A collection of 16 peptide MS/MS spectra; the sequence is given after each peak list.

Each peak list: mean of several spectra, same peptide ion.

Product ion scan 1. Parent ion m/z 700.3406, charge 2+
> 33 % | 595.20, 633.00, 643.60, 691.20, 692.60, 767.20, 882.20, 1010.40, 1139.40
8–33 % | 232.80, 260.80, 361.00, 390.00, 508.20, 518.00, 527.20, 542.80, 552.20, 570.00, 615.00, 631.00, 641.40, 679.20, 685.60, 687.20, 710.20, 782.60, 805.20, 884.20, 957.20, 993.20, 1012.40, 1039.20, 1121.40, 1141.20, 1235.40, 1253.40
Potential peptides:
* IFEQDGDSFTIK: secure
PTMs: none | Cleavages seen: 10 of 11
Explained peaks: a2 232.80; b2 260.80; y3 361.00; b3 390.00; y4 508.20; b4 518.00; y10^2+ 570.00; y5 595.20; b5-18 615.00; b5 633.00; y11^2+ 643.60; precursor-18^2+ 691.20; y6 710.20; y7 767.20; b7 805.20; y8 882.20; y9 1010.40; b9 1039.20; y10-18 1121.40; y10 1139.40; b11-18 1235.40; b11 1253.40

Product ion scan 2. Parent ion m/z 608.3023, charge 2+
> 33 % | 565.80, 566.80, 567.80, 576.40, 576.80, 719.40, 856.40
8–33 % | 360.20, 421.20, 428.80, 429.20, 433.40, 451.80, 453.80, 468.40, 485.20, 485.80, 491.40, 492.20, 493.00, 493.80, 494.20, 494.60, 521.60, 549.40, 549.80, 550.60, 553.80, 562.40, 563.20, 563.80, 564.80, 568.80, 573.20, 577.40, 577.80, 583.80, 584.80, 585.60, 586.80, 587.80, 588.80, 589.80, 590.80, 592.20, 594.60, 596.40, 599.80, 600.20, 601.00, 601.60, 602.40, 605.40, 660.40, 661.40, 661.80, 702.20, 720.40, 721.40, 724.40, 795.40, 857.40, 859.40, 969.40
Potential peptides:
* M[Oxidation]VIHNIAGC[Carbamidomethyl]GK: secure
PTMs: oxidation on M1 and carbamidomethylation on C9 | Cleavages seen: 6 of 10
Explained peaks: b3 360.20; y4 421.20; y5 492.20; y6 605.40; y7 719.40; y7 isotope 720.40; b6 724.40; b7 795.40; y8 856.40; y8 isotope 857.40; y9 969.40

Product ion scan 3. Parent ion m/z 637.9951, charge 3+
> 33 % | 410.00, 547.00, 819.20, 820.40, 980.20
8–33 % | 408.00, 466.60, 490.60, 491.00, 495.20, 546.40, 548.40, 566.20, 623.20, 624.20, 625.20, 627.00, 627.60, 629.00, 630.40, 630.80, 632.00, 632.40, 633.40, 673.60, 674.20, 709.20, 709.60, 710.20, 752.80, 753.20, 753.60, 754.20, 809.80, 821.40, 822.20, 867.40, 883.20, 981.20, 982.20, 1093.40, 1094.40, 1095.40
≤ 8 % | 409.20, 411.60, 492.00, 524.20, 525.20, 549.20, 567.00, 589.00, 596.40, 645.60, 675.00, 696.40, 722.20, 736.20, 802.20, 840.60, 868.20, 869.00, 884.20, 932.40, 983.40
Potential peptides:
* LAM[Oxidation]QEFMILPVGASNFK: probable
* LAMQEFM[Oxidation]ILPVGASNFK: outside chance
Positional isomers that this scan does not fully resolve.
PTMs: oxidation on M3 | Cleavages seen: 11 of 16
Explained peaks (best match): y3 408.00; y8^2+ 410.00; y9^2+ 466.60; b8^2+ 490.60; y4 495.20; b9^2+ 547.00; y5 566.20; y6 623.20; y6 isotope 624.20; precursor-18^3+ 632.00; b12^2+ 673.60; b13^2+ 709.20; y7 722.20; b6 736.20; b14^2+ 752.80; b15^2+ 809.80; y8 819.20; b7 867.40; b16^2+ 883.20; y9 932.40; b8 980.20; b8 isotope 981.20; b9 1093.40; b9 isotope 1094.40

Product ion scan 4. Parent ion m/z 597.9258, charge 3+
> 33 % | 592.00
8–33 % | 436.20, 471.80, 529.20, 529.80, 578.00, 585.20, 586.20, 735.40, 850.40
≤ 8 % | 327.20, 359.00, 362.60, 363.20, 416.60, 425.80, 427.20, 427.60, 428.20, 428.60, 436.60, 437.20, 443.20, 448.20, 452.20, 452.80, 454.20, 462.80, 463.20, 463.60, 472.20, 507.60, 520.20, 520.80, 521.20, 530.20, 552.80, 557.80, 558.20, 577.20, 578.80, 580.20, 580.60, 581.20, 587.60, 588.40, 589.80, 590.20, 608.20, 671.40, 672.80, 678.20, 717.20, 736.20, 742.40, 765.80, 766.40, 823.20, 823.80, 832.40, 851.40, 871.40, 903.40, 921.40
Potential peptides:
* QREEQAEADGTEDADK: secure
PTMs: none | Cleavages seen: 7 of 15
Explained peaks: b7^2+ 436.20; y4 448.20; b8^2+ 471.80; b9^2+ 529.20; y5 577.20; precursor-18^3+ 592.00; b5 671.40; y7 735.40; b6 742.40; y8 850.40; y8 isotope 851.40; b7 871.40; y9 921.40

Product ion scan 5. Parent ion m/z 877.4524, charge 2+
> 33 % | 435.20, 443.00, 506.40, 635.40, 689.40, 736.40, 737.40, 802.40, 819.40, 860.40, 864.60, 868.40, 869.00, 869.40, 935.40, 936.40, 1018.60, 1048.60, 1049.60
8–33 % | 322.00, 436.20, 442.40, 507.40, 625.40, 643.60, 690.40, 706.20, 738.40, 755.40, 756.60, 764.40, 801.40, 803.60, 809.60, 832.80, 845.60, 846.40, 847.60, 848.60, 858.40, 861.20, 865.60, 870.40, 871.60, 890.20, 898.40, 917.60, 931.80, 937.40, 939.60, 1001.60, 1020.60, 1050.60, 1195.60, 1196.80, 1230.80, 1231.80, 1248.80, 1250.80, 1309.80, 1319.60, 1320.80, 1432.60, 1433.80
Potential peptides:
* ILM[Oxidation]ANFLAQTEALM[Oxidation]R: secure
PTMs: oxidation on M3 and oxidation on M14 | Cleavages seen: 11 of 14
Explained peaks: y2 322.00; y3 435.20; y4 506.40; y4 isotope 507.40; y5 635.40; b6-17 689.40; b6 706.20; y6 736.40; y6 isotope 737.40; y13^2+ 764.40; b7-18 801.40; b7 819.40; y7-18 846.40; y7 864.60; y7 isotope 865.60; precursor-18^2+ 868.40; y8 935.40; y8 isotope 936.40; b9-17 1001.60; b9 1018.60; y9 1048.60; y9 isotope 1049.60; y10 1195.60; b11-18 1230.80; b11-18 isotope 1231.80; b11 1248.80; y11 1309.80; b12 1319.60; b13 1432.60

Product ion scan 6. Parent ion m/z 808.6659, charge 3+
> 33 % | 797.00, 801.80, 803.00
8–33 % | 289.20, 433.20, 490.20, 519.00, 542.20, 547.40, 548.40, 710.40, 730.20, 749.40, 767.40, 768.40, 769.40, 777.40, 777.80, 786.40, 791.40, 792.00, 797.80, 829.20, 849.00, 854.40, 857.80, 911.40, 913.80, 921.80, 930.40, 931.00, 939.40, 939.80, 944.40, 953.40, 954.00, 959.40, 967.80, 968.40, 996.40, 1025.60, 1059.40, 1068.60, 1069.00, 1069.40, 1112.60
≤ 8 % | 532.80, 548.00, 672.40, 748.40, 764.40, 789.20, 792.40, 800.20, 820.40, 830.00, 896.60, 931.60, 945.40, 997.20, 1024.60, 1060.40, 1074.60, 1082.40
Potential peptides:
* NSGPYGGGYGGGSSGSGGGGSGYGGGSGGR: secure
PTMs: none | Cleavages seen: 14 of 29
Explained peaks: y3 289.20; y5 433.20; y6 490.20; y7 547.40; y8 710.40; b19-18^2+ 748.40; y9 767.40; precursor-18^3+ 803.00; b21-18^2+ 820.40; b21^2+ 829.20; b22-18^2+ 849.00; y10 854.40; b22^2+ 857.80; y23^2+ 896.60; y11 911.40; b23-18^2+ 930.40; b23^2+ or a11 939.40; y25^2+ 953.40; b24^2+ 967.80; y12 968.40; b25^2+ or a12 996.40; b12 1024.60; y13 1025.60; b27^2+ 1068.60; y27-18^2+ 1074.60; y14 1082.40

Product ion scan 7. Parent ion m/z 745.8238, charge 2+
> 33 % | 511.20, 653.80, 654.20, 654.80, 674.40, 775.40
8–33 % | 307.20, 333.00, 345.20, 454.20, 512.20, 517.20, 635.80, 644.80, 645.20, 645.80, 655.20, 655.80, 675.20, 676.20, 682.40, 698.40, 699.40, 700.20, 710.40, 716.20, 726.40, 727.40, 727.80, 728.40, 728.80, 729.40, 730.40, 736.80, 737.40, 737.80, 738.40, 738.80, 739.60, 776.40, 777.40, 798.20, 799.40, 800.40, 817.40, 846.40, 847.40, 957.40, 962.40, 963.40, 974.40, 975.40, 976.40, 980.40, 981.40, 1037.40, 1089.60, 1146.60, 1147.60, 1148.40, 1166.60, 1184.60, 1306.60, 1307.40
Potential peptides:
* ALC[Carbamidomethyl]GDQATYGFC[Carbamidomethyl]K: secure
PTMs: carbamidomethylation on C3 and carbamidomethylation on C12 | Cleavages seen: 11 of 12
Explained peaks: y2 307.20; b3 345.20; y3 454.20; y4 511.20; y4 isotope 512.20; b5 517.20; b6 645.20; y11^2+ 653.80; y5 674.40; y12^2+ 710.40; b7 716.20; precursor-18^2+ 736.80; y6 775.40; y6 isotope 776.40; b8-18 799.40; b8 817.40; y7 846.40; y7 isotope 847.40; y8-17 957.40; b9-18 962.40; y8 974.40; y8 isotope 975.40; b9 980.40; b9 isotope 981.40; b10 1037.40; y9 1089.60; y10 1146.60; y10 isotope 1147.60; b11 1184.60; y11 1306.60; y11 isotope 1307.40

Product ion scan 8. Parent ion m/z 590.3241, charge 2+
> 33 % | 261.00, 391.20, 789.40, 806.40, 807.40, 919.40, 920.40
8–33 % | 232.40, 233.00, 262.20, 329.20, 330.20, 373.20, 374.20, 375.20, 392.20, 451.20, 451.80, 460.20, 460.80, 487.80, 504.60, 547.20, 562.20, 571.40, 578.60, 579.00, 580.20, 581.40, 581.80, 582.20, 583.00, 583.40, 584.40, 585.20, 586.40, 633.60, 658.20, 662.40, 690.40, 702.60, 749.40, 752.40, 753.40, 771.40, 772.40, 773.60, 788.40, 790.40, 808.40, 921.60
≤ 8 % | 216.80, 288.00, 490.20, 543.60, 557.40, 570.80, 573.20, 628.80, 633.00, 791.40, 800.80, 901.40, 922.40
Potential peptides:
* FLIGSDGVPFK: secure
PTMs: none | Cleavages seen: 7 of 10
Explained peaks: a2 233.00; b2 261.00; y3-18 373.20; b3 374.20; y3 391.20; y3 isotope 392.20; y9^2+ 460.20; y4 490.20; y5 547.20; precursor-18^2+ 581.40; y6 662.40; b7 690.40; y7 749.40; b8-18 771.40; b8-18 isotope 772.40; y8-18 788.40; b8 789.40; b8 isotope 790.40; y8 806.40; y8 isotope 807.40; y9-18 901.40; y9 919.40; y9 isotope 920.40

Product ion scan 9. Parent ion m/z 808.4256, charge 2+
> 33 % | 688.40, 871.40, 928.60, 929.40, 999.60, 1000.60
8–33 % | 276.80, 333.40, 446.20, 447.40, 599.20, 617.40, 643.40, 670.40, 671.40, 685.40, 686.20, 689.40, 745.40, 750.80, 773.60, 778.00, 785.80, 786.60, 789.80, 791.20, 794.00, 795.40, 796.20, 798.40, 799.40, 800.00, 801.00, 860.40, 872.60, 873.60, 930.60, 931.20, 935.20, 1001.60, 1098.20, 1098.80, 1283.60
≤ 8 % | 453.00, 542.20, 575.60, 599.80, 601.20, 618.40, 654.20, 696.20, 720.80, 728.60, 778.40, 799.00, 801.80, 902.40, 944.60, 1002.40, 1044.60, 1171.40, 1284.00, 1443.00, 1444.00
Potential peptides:
* LFEQVAGPDNVISAR: probable
PTMs: none | Cleavages seen: 6 of 14
Explained peaks: y3 333.40; y4 446.20; b5-18 599.20; b5 617.40; b5 isotope 618.40; b6-18 670.40; b6 688.40; b6 isotope 689.40; b7-17 728.60; b7 745.40; y8 871.40; y8 isotope 872.60; y9 928.60; y9 isotope 929.40; y10 999.60; y10 isotope 1000.60; y11 1098.80; b12 1283.60

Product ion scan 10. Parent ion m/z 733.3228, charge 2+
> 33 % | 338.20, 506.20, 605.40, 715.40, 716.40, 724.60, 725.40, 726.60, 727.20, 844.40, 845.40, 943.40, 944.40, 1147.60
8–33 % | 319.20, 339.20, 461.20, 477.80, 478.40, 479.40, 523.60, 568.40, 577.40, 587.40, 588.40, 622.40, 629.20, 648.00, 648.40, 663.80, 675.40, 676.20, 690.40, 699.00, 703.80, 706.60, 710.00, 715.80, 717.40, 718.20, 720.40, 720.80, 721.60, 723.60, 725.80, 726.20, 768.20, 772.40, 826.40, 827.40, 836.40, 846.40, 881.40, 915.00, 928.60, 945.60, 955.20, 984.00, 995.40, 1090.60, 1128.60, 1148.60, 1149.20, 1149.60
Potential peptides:
* NGFGFVEFDDYR: secure
PTMs: none | Cleavages seen: 8 of 11
Explained peaks: b3 319.20; y2 338.20; b5-17 506.20; y4 568.40; b6-17 605.40; b6 622.40; y10^2+ 648.00; y5 715.40; precursor-18^2+ 724.60; y6-18 826.40; y6 844.40; y6 isotope 845.40; y7 943.40; y7 isotope 944.40; y8 1090.60; b10 1128.60; y9 1147.60; y9 isotope 1148.60

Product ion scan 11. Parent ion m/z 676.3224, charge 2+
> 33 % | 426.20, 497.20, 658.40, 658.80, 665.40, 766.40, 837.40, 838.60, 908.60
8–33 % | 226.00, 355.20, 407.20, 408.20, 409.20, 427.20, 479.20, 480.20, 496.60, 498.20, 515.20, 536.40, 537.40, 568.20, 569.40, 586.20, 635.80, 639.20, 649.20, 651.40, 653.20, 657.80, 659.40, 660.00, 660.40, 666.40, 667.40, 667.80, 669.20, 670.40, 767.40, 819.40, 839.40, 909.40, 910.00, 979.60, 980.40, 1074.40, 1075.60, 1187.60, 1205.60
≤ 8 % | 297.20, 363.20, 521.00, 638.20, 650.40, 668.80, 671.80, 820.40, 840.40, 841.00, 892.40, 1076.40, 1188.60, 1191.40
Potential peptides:
* ENEAAATEEFIK: secure
PTMs: none | Cleavages seen: 8 of 11
Explained peaks: b2-18 226.00; b3-18 355.20; y3 407.20; b4-18 426.20; b5-18 497.20; b5 515.20; y4 536.40; b6-18 568.20; b6 586.20; y5 665.40; y5 isotope 666.40; precursor-18^2+ 667.40; b7-18 669.20; y6 766.40; y6 isotope 767.40; y7-18 819.40; y7 837.40; y7 isotope 838.60; y8 908.60; y8 isotope 909.40; y9 979.60; y9 isotope 980.40; b10-18 1074.40; b10-18 isotope 1075.60; b11-18 1187.60; b11 1205.60

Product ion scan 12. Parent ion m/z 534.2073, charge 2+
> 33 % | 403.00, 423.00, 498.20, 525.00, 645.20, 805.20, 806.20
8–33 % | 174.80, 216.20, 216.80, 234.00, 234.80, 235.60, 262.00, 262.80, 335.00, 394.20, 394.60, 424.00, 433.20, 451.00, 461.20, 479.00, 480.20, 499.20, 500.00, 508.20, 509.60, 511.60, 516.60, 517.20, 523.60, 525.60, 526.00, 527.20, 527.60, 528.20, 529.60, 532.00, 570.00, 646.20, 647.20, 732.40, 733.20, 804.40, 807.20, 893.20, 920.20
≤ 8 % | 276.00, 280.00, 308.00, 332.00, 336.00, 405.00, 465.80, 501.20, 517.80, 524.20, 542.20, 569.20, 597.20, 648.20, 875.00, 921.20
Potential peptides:
* FDC[Carbamidomethyl]FYC[Carbamidomethyl]R: secure
PTMs: carbamidomethylation on C3 and carbamidomethylation on C6 | Cleavages seen: 6 of 6
Explained peaks: y2 335.00; y5^2+ 403.00; b3-18 405.00; b3 423.00; b3 isotope 424.00; y3 498.20; y3 isotope 499.20; precursor-18^2+ 525.00; b4 570.00; y4 645.20; y4 isotope 646.20; b5 733.20; y5 805.20; y5 isotope 806.20; b6 893.20; y6 920.20; y6 isotope 921.20

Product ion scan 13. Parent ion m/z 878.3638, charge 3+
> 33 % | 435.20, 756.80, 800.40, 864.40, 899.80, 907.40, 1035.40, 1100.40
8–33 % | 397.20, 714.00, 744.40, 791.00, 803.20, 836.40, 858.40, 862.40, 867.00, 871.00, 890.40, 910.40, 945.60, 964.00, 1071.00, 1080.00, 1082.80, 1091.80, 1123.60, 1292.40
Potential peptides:
* DTM[Oxidation]IC[Carbamidomethyl]AGAAGASSC[Carbamidomethyl]M[Oxidation]GDSGGPLVC[Carbamidomethyl]QK: probable
PTMs: oxidation on M3, carbamidomethylation on C5, carbamidomethylation on C14, oxidation on M15 and carbamidomethylation on C24 | Cleavages seen: 7 of 25
Explained peaks: y3 435.20; y6 744.40; y14^2+ 756.80; y15-18^2+ 791.00; b8 836.40; y8 858.40; y18^2+ 899.80; b9 907.40; y9 or b20^2+ 945.60; b11 1035.40; b23^2+ 1100.40

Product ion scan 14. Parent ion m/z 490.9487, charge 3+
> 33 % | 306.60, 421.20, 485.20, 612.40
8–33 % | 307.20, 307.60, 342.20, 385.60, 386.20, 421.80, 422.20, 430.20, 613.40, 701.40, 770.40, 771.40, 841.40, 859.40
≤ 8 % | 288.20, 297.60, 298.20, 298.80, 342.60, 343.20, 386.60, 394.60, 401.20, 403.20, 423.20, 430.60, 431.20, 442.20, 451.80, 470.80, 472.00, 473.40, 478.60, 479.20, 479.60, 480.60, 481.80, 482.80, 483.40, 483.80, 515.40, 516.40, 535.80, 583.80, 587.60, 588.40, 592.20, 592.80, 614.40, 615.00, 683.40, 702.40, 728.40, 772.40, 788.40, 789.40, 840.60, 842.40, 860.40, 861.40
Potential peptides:
* DPLYVLSAPNLLR: secure
PTMs: none | Cleavages seen: 7 of 12
Explained peaks: y2 288.20; a3 298.20; y5^2+ 306.60; y6^2+ or b6-18^2+ 342.20; y7^2+ or b7-18^2+ 385.60; y3 401.20; b8-18^2+ 421.20; b8^2+ 430.20; precursor-18^3+ 485.20; y4 515.40; y4 isotope 516.40; b5 588.40; y5 612.40; y5 isotope 613.40; b6 701.40; b6 isotope 702.40; y7 770.40; y7 isotope 771.40; b7 788.40; b8-18 841.40; b8-18 isotope 842.40; b8 859.40; b8 isotope 860.40

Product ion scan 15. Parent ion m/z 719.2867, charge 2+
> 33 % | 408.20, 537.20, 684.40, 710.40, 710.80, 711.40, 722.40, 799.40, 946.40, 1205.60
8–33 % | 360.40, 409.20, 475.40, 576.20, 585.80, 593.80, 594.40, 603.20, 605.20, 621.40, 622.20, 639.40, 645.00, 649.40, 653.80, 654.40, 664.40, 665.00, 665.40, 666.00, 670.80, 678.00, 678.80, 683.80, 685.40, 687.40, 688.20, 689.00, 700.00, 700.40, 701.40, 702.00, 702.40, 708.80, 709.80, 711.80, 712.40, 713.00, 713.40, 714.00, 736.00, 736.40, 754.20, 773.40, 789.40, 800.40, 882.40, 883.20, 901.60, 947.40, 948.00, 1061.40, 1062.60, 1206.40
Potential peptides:
* MTGSDFDFENM[Oxidation]K: secure
PTMs: oxidation on M11 | Cleavages seen: 8 of 11
Explained peaks: y3 408.20; y4 537.20; b6 639.40; y11^2+ 653.80; y5 684.40; y5 isotope 685.40; precursor-18^2+ 710.40; b7 754.20; y6 799.40; y6 isotope 800.40; y7 946.40; y7 isotope 947.40; y8 1061.40; y8 isotope 1062.60; y10 1205.60; y10 isotope 1206.40

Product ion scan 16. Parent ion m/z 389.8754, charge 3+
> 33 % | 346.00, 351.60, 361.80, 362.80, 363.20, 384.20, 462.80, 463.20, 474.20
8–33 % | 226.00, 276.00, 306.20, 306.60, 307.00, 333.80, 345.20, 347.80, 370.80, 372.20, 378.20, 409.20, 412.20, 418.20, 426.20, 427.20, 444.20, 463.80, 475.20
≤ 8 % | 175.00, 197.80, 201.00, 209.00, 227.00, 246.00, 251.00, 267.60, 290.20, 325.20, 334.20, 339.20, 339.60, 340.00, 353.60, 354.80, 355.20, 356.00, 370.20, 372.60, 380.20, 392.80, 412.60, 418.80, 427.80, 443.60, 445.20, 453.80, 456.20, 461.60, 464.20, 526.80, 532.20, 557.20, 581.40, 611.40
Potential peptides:
* DKAELHEVAR: secure
PTMs: none | Cleavages seen: 6 of 9
Explained peaks: y5^2+ 306.20; y3 345.20; b6^2+ 347.80; y9^3+ 351.60; y6^2+ 362.80; precursor-18^3+ 384.20; b7^2+ 412.20; b4-18 426.20; y7^2+ or b4-17 427.20; b4 444.20; y8^2+ 462.80; y4 474.20; y4 isotope 475.20; b5 557.20; y5 611.40

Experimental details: The biological material was derived from Danio rerio. Fragmented by CID. The fragment scans are low resolution (about ±0.5 m/z).